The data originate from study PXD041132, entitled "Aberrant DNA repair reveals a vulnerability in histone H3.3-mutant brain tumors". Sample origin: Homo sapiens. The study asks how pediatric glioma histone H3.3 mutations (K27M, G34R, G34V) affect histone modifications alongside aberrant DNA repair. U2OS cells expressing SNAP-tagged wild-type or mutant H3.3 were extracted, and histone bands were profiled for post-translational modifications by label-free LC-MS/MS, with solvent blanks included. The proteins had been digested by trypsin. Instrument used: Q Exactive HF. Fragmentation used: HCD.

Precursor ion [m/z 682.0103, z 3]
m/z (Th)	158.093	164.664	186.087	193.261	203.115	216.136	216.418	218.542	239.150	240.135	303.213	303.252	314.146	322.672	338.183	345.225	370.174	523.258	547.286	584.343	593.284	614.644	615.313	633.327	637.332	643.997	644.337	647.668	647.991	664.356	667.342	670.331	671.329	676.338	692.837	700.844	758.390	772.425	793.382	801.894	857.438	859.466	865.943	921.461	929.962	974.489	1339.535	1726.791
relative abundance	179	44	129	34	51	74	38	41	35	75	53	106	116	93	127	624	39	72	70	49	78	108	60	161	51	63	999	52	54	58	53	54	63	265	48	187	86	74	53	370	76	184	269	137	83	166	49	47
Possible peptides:
  NAQKSNQNGKDSKPSSTPR (near certain)
Elemental formula: C81H138N30O32 | Monoisotopic mass: 2043.0093 Da | Matched intensity: 63% | Cleavages seen: 10 of 18 | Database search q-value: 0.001 | Taxon: Homo sapiens | Neutral mass: 2043.009 Da | Residues whose order the peaks leave open: S5-Q7, N8-K10, S15-R19
Assigned peaks:
158.093: a2
186.087: b2
216.136: int(KS)
314.146: b3
322.672: y6 2+
547.286: y5
593.284: b11 2+
637.332: y12 2+
643.997: y18 3+
644.337: y6
676.338: prec-NH3 3+
692.837: y13-NH3 2+
700.844: b13 2+
772.425: y7
793.382: y15-NH3 2+
801.894: y15 2+
857.438: y16-NH3 2+
859.466: y8
865.943: y16 2+
921.461: y17-NH3 2+
929.962: y17 2+
974.489: y9